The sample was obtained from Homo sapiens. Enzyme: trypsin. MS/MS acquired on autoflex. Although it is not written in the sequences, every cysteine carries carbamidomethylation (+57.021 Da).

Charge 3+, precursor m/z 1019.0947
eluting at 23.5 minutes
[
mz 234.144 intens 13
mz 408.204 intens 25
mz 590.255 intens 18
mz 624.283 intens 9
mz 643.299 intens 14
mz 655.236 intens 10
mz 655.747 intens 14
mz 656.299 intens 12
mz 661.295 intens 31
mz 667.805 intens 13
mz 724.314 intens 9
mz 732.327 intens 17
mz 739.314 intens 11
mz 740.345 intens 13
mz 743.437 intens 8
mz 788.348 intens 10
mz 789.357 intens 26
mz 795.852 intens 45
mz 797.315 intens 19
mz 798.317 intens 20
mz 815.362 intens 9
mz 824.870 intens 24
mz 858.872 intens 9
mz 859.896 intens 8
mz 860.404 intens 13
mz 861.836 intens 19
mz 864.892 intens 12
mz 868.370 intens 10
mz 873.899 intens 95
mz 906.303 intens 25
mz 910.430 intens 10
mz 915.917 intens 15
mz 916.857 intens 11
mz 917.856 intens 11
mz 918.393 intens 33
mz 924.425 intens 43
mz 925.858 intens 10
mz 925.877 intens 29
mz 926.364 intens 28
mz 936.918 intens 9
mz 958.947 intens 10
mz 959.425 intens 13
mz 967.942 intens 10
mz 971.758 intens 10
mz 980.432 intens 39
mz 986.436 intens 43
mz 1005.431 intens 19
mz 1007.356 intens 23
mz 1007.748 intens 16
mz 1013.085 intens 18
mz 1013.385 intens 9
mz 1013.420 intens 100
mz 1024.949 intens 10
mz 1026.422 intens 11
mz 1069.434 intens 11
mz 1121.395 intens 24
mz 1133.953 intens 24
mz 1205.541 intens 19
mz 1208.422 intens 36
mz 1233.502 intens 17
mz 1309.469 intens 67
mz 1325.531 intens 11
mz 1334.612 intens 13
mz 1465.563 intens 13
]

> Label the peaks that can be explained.
234.14 → y2
408.20 → y4
624.28 → y6
739.31 → y7
906.30 → y8
1007.36 → y9
1121.40 → y10
1208.42 → y11
1309.47 → y12
655.24 → y12^2+
1465.56 → y14
797.32 → y15^2+
861.84 → y16^2+
925.88 → y17^2+
1069.43 → y20^2+
1133.95 → y21^2+
1233.50 → y23^2+
590.26 → b5
661.30 → b6
789.36 → b7
918.39 → b8
1005.43 → b9
1205.54 → b11
795.85 → b14^2+
873.90 → b16^2+
924.43 → b17^2+
967.94 → b18^2+
1024.95 → b19^2+
916.86 → y17-H2O^2+
815.36 → b15-H2O^2+
864.89 → b16-H2O^2+
915.92 → b17-NH3^2+
958.95 → b18-H2O^2+
959.43 → b18-NH3^2+
986.44 → precursor-H3PO4^3+
1013.09 → precursor-H2O^3+
1013.42 → precursor-NH3^3+

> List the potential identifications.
{"SKENMAQESSIQEQGVTSNTS[Phospho]DSESSSK": "fairly high"}

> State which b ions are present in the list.
b5, b6, b7, b8, b9, b11, b14, b16, b17, b18 and b19.

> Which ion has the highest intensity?
It is precursor-NH3^3+ at m/z 1013.420: the whole peptide after loss of ammonia.

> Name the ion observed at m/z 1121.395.
The peak at m/z 1121.395 comes from y10, that is, the last 10 residues (NTSDSESSSK), charge 1+.

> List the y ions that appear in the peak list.
y2, y4, y6, y7, y8, y9, y10, y11, y12, y14, y15, y16, y17, y20, y21 and y23.